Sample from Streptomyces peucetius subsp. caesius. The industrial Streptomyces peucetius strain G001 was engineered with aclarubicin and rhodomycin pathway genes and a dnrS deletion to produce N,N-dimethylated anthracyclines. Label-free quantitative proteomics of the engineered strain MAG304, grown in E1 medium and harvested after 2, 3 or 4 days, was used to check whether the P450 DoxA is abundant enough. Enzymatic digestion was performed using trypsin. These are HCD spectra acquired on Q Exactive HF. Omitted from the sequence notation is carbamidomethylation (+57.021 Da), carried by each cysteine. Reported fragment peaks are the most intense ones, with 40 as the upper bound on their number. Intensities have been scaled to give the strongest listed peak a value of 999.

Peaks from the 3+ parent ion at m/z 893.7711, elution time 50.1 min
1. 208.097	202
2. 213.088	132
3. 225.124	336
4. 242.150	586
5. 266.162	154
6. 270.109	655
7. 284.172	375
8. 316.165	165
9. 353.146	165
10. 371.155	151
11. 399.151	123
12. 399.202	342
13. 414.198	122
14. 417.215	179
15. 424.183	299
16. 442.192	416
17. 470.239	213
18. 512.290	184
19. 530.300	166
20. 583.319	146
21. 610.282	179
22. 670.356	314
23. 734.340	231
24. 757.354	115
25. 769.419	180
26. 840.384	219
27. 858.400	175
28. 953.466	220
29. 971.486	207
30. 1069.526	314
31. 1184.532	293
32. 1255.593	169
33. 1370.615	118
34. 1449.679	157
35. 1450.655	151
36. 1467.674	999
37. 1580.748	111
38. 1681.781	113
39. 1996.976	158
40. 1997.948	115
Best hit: LQPGDTAPAFTLPDADGNEVSLADHK
Confidence: 0.99
Modifications: none
Molecular formula: C116H179N31O42
Precursor mass error: +3.4 ppm
Cleavages seen: 14 of 25
Protein match: thioredoxin-dependent peroxiredoxin (bcp, A0ABY6I8L9)
Taxon: Streptomyces peucetius
Assignments: 284.172 y2 | 399.202 y3 | 470.239 y4 | 583.319 y5 | 670.356 y6 | 769.419 y7 | 1069.526 y10 | 1255.593 y12 | 1370.615 y13 | 1467.674 y14 | 734.340 y14(2+) | 1580.748 y15 | 1681.781 y16 | 1996.976 y19 | 242.150 b2 | 266.162 y2-H2O | 1449.679 y14-H2O | 1450.655 y14-NH3 | 225.124 b2-NH3 | 213.088 int(PD) | 270.109 int(PGD) | 316.165 int(PAF) | 371.155 int(PGDT) | 399.151 int(PDAD) | 417.215 int(PAFT) | 442.192 int(PGDTA) | 530.300 int(PAFTL)